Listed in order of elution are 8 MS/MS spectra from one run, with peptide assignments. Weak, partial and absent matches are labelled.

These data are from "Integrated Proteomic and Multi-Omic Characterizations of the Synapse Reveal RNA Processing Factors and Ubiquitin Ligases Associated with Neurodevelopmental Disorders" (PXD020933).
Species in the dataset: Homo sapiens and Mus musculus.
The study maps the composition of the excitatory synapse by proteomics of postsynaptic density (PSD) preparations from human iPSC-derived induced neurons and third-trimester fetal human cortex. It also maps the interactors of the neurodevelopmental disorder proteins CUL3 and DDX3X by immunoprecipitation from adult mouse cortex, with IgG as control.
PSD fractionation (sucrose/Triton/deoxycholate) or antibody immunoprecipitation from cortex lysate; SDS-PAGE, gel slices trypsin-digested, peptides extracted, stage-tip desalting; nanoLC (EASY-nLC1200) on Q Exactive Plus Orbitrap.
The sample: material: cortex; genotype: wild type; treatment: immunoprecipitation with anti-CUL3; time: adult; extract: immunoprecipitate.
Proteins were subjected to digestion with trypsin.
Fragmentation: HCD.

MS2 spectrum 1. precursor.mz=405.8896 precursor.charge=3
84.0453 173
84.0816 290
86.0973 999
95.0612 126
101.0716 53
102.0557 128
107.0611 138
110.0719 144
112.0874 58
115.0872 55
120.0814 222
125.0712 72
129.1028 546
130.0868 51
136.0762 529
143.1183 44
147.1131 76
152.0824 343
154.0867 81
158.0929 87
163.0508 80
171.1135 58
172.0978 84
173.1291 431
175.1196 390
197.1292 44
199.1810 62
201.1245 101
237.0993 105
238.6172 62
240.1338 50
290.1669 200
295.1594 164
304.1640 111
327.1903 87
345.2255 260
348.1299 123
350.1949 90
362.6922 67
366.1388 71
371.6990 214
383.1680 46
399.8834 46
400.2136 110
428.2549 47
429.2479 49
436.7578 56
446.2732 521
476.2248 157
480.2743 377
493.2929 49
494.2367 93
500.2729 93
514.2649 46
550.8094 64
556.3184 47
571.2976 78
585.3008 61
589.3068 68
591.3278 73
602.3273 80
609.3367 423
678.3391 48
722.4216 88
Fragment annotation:
m/z 175.1196: y1
m/z 345.2255: y3
m/z 446.2732: y4
m/z 609.3367: y5
m/z 722.4216: y6
m/z 327.1903: y8^3
m/z 237.0993: b2
m/z 366.1388: b3
m/z 494.2367: b4
m/z 304.1640: b5^2
m/z 158.0929: y1-NH3
m/z 429.2479: y4-NH3
m/z 591.3278: y5-H2O
m/z 348.1299: b3-H2O
m/z 476.2248: b4-H2O
m/z 238.6172: b4-H2O^2
m/z 589.3068: b5-H2O
m/z 295.1594: b5-H2O^2
m/z 152.0824: a1
m/z 399.8834: precursor-H2O^3
m/z 400.2136: precursor-NH3^3
m/z 143.1183: internal GL-CO
m/z 171.1135: internal GL
m/z 428.2549: internal GEKL
m/z 84.0453: imm(E-H2O)
m/z 84.0816: imm(K-NH3)
m/z 86.0973: imm(L/I)
m/z 102.0557: imm(E)
m/z 110.0719: imm(H)
m/z 112.0874: imm(R-NH3)
m/z 136.0762: imm(Y)
Best match: [Acetyl]-HGEKLYTGLR
Est. probability: 80%

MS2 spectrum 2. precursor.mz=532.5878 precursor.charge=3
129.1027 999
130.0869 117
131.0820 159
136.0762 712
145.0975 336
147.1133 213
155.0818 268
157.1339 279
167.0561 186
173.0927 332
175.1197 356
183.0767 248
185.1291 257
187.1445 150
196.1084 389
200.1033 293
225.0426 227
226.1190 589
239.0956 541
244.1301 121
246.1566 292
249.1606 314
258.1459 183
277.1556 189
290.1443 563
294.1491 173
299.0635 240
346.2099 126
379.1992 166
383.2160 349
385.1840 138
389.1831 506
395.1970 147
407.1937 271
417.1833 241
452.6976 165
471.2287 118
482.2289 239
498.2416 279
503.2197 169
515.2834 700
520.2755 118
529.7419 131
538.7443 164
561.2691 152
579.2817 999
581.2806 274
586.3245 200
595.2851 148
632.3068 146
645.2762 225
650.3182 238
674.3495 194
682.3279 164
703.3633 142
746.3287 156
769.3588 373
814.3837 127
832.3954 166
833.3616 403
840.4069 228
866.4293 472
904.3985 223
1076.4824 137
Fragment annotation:
m/z 175.1197: y1
m/z 246.1566: y2
m/z 383.2160: y3
m/z 498.2416: y4
m/z 645.2762: y5
m/z 746.3287: y6
m/z 833.3616: y7
m/z 417.1833: y7^2
m/z 904.3985: y8
m/z 452.6976: y8^2
m/z 503.2197: y9^2
m/z 1076.4824: y10
m/z 538.7443: y10^2
m/z 595.2851: y11^2
m/z 244.1301: b2
m/z 407.1937: b3
m/z 520.2755: b4
m/z 581.2806: y5-CH4SO
m/z 682.3279: y6-CH4SO
m/z 769.3588: y7-CH4SO
m/z 385.1840: y7-CH4SO^2
m/z 471.2287: y9-CH4SO^2
m/z 529.7419: y10-H2O^2
m/z 226.1190: b2-H2O
m/z 389.1831: b3-H2O
m/z 674.3495: b6-H2O
m/z 379.1992: a3
m/z 136.0762: imm(Y)
Best match: [Formyl]-SKYLATASTM[Oxidation]DHAR
Est. probability: 85%

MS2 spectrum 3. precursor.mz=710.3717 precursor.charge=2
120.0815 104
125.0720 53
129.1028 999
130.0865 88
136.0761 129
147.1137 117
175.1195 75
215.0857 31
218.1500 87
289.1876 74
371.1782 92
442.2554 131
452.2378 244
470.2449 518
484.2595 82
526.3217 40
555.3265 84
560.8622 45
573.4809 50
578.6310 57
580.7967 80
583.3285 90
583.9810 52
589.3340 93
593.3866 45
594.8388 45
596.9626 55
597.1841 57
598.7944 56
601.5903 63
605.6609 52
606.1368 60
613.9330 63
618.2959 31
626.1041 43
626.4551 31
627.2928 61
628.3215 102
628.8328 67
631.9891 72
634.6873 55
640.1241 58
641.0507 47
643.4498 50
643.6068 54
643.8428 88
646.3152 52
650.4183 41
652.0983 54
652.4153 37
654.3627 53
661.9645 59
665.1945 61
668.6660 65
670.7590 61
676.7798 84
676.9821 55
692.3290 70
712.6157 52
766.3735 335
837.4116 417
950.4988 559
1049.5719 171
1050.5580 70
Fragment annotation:
m/z 147.1137: y1
m/z 218.1500: y2
m/z 289.1876: y3
m/z 766.3735: y7
m/z 837.4116: y8
m/z 950.4988: y9
m/z 1049.5719: y10
m/z 589.3340: y11^2
m/z 371.1782: b3
m/z 470.2449: b4
m/z 583.3285: b5
m/z 654.3627: b6
m/z 129.1028: y1-H2O
m/z 130.0865: y1-NH3
m/z 692.3290: y6-NH3
m/z 452.2378: b4-H2O
m/z 215.0857: a2
m/z 136.0761: imm(Y)
Best match: C[Pyro-carbamidomethyl]VKVLAGQEYAAK
Est. probability: 75%

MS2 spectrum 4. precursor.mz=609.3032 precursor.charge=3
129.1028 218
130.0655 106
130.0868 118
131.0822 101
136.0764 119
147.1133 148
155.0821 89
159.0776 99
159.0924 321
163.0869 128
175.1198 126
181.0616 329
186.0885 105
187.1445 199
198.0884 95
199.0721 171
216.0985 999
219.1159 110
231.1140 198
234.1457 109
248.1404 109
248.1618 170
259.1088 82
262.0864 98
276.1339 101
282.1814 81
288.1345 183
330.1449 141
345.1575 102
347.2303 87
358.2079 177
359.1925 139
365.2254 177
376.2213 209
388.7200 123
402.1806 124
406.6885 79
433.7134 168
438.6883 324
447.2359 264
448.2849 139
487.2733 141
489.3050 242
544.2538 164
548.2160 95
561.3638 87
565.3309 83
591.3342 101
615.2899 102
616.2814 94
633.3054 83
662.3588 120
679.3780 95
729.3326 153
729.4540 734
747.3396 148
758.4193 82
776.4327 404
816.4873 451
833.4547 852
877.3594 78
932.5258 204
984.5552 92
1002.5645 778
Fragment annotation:
m/z 147.1133: y1
m/z 248.1618: y2
m/z 376.2213: y3
m/z 489.3050: y4
m/z 679.3780: y5
m/z 776.4327: y6
m/z 388.7200: y6^2
m/z 833.4547: y7
m/z 932.5258: y8
m/z 276.1339: b2
m/z 633.3054: b6
m/z 747.3396: b7
m/z 129.1028: y1-H2O
m/z 130.0868: y1-NH3
m/z 358.2079: y3-H2O
m/z 359.1925: y3-NH3
m/z 662.3588: y5-NH3
m/z 758.4193: y6-H2O
m/z 259.1088: b2-NH3
m/z 330.1449: b3-NH3
m/z 544.2538: b5-H2O
m/z 615.2899: b6-H2O
m/z 616.2814: b6-NH3
m/z 729.3326: b7-H2O
m/z 877.3594: b8-NH3
m/z 248.1404: a2
m/z 345.1575: internal GPW[Trp->Kynurenin]
m/z 159.0924: imm(W)
Best match: QFASQANM[Oxidation]VGPW[Trp->Kynurenin]IQTK
Est. probability: 90%

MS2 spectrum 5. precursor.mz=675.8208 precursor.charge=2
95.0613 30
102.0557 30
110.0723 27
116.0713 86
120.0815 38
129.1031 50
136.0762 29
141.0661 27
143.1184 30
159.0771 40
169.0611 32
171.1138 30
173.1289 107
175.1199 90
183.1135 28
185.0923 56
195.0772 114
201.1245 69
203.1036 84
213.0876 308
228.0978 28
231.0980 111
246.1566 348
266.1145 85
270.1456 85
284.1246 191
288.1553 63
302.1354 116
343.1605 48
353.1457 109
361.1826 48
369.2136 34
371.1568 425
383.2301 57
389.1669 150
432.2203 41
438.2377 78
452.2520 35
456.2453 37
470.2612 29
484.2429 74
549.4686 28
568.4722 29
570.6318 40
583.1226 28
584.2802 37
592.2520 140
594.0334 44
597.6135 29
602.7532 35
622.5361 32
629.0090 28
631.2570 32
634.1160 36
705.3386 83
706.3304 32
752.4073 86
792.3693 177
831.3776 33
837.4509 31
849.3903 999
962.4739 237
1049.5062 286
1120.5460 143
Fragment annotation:
m/z 175.1199: y1
m/z 246.1566: y2
m/z 361.1826: y3
m/z 432.2203: y4
m/z 592.2520: y5
m/z 705.3386: y6
m/z 792.3693: y7
m/z 849.3903: y8
m/z 962.4739: y9
m/z 1049.5062: y10
m/z 1120.5460: y11
m/z 231.0980: b2
m/z 302.1354: b3
m/z 389.1669: b4
m/z 831.3776: y8-H2O
m/z 213.0876: b2-H2O
m/z 284.1246: b3-H2O
m/z 371.1568: b4-H2O
m/z 484.2429: b5-H2O
m/z 116.0713: a1
m/z 203.1036: a2
m/z 141.0661: internal SA-H2O
m/z 143.1184: internal IG-CO
m/z 159.0771: internal SA
m/z 171.1138: internal IG
m/z 173.1289: internal SI-CO
m/z 183.1135: internal SI-H2O
m/z 201.1245: internal SI
Best match: [Acetyl]-TSASIGSLC[Carbamidomethyl]ADAR
Est. probability: 85%

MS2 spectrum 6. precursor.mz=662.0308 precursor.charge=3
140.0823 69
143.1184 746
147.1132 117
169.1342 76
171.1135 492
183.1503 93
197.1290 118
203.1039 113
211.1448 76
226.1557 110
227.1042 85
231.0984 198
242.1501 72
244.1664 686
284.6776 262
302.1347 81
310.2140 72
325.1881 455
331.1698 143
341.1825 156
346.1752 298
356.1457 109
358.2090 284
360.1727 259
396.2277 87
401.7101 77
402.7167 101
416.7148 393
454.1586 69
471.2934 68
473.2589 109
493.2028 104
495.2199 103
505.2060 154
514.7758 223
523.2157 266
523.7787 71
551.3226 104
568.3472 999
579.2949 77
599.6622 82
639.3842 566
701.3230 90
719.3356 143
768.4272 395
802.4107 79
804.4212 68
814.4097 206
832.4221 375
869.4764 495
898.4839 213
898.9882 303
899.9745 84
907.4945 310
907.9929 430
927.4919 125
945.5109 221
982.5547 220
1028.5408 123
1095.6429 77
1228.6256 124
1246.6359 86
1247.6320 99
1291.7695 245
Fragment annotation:
m/z 147.1132: y1
m/z 244.1664: y2
m/z 358.2090: y3
m/z 471.2934: y4
m/z 568.3472: y5
m/z 284.6776: y5^2
m/z 639.3842: y6
m/z 768.4272: y7
m/z 869.4764: y8
m/z 982.5547: y9
m/z 1095.6429: y10
m/z 907.4945: y16^2
m/z 171.1135: b2
m/z 226.1557: y2-H2O
m/z 341.1825: y3-NH3
m/z 551.3226: y5-NH3
m/z 898.4839: y16-H2O^2
m/z 143.1184: a2
m/z 183.1503: internal PL-CO
m/z 203.1039: internal TE-CO
m/z 211.1448: internal PL
m/z 227.1042: internal PE
m/z 231.0984: internal TE
m/z 302.1347: internal TEA
m/z 325.1881: internal PLN
m/z 356.1457: internal PEE
m/z 396.2277: internal APLN
m/z 493.2028: internal PEEH
m/z 719.3356: internal PEEHP[Oxidation]I
m/z 898.9882: y16-H2O^2 13C
m/z 907.9929: y16^2 13C
Best match: VAPEEHP[Oxidation]ILLTEAPLNPK
Est. probability: 35%
Alternatives: VAP[Oxidation]EEHPILLTEAPLNPK - 35%; VAPEEH[Oxidation]PILLTEAPLNPK - 5%
The site of the modification is ambiguous.

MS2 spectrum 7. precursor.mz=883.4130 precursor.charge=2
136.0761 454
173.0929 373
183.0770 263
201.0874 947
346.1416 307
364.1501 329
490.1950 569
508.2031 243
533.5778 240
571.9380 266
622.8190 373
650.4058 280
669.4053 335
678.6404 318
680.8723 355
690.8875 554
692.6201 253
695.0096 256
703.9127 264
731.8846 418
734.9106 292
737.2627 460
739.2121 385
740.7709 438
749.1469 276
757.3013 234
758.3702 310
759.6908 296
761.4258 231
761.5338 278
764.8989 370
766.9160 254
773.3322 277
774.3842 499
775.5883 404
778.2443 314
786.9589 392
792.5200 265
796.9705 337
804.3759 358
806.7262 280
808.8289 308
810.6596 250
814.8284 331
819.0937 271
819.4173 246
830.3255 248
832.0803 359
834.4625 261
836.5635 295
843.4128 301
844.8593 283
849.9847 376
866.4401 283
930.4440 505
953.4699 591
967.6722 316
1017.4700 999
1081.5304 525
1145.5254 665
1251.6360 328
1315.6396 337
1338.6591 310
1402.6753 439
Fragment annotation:
m/z 843.4128: y7
m/z 930.4440: y8
m/z 1017.4700: y9
m/z 1145.5254: y10
m/z 1315.6396: y12
m/z 1402.6753: y13
m/z 201.0874: b2
m/z 364.1501: b3
m/z 508.2031: b5
m/z 866.4401: y8-CH4SO
m/z 953.4699: y9-CH4SO
m/z 1081.5304: y10-CH4SO
m/z 1251.6360: y12-CH4SO
m/z 183.0770: b2-H2O
m/z 346.1416: b3-H2O
m/z 490.1950: b5-H2O
m/z 173.0929: a2
m/z 136.0761: imm(Y)
Best match: [Acetyl]-SAYSGLQSSSYLM[Oxidation]SAR
Est. probability: 80%

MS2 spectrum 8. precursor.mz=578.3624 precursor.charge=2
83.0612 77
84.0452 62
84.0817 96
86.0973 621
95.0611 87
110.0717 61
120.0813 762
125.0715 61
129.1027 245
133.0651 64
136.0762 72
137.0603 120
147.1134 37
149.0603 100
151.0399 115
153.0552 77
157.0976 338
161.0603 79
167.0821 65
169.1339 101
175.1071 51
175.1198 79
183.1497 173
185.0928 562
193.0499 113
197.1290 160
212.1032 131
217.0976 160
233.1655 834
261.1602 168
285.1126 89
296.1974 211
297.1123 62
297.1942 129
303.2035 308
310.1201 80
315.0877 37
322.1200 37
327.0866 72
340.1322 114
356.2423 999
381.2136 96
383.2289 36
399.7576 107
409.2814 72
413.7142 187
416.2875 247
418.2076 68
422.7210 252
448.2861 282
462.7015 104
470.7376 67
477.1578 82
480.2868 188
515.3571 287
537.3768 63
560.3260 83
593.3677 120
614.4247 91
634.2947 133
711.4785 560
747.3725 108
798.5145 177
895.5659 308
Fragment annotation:
m/z 147.1134: y1
m/z 303.2035: y2
m/z 416.2875: y3
m/z 515.3571: y4
m/z 614.4247: y5
m/z 711.4785: y6
m/z 356.2423: y6^2
m/z 798.5145: y7
m/z 399.7576: y7^2
m/z 895.5659: y8
m/z 448.2861: y8^2
m/z 261.1602: b2
m/z 129.1027: y1-H2O
m/z 233.1655: a2
m/z 157.0976: internal PS-CO
m/z 167.0821: internal PS-H2O
m/z 169.1339: internal PV-CO
m/z 185.0928: internal PS
m/z 197.1290: internal PV
m/z 296.1974: internal PVV
m/z 381.2136: internal PSPV
m/z 383.2289: internal SPVV
m/z 409.2814: internal PVVI
m/z 480.2868: internal PSPVV
m/z 593.3677: internal PSPVVI
m/z 84.0817: imm(K-NH3)
m/z 86.0973: imm(L/I)
m/z 120.0813: imm(F)
Best match: FLPSPVVIK[Formyl]K
Est. probability: 55%
Alternatives: FLPSPVVIKK[Formyl] - 30%
The site of the modification is ambiguous.